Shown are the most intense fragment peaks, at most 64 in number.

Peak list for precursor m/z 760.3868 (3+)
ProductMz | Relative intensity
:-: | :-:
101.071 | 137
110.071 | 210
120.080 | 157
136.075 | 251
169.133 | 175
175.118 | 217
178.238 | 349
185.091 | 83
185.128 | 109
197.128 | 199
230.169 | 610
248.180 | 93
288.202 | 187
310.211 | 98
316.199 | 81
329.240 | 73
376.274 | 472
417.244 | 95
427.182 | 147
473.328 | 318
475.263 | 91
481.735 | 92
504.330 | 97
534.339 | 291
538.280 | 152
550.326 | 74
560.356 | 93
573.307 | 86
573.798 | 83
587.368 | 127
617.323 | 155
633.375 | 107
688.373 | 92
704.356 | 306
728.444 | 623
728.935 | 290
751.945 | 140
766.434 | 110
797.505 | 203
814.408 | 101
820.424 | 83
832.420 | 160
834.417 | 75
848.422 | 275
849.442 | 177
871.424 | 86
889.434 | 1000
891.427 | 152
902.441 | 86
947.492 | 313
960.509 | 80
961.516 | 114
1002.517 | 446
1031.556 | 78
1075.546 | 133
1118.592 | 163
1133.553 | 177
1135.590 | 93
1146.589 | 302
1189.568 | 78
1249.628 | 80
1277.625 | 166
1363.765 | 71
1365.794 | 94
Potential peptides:
#1 LAQYRSEVQAMLGQSAEELR (almost certain, 99%)
Elemental formula: C96H159N29O33S
Calculated monoisotopic mass: 2278.1376 Da
Precursor mass error: +0.4 ppm
Bond coverage: 14 of 19
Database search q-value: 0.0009
Taxon: Felis catus
Precursor neutral mass: 2278.139 Da
Stretches of unproven order: L1-A2, Q3-Y4, R5-E7, A16-E17
Ion assignments: 889.434 y8, 1002.517 y9, 947.492 b8, 704.356 y6, 1146.589 b10, 848.422 b7, 136.075 Y immonium, 175.118 y1, 288.202 y2, 1133.553 y10, 1277.625 b11, 1118.592 a10, 832.420 y7, 617.323 y5, 538.280 b9(2+), 101.071 Q immonium, 1075.546 b9, 185.128 b2, 814.408 y7-18, 417.244 y3, 902.441 y16(2+), 871.424 y8-18, 573.798 b10(2+), 820.424 a7, 1249.628 a11

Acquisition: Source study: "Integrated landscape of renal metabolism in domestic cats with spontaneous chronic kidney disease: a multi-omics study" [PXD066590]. The sample was obtained from Felis catus. Sample details: material: kidney cortex. The digest was prepared with trypsin. Acquired on Orbitrap Fusion Lumos.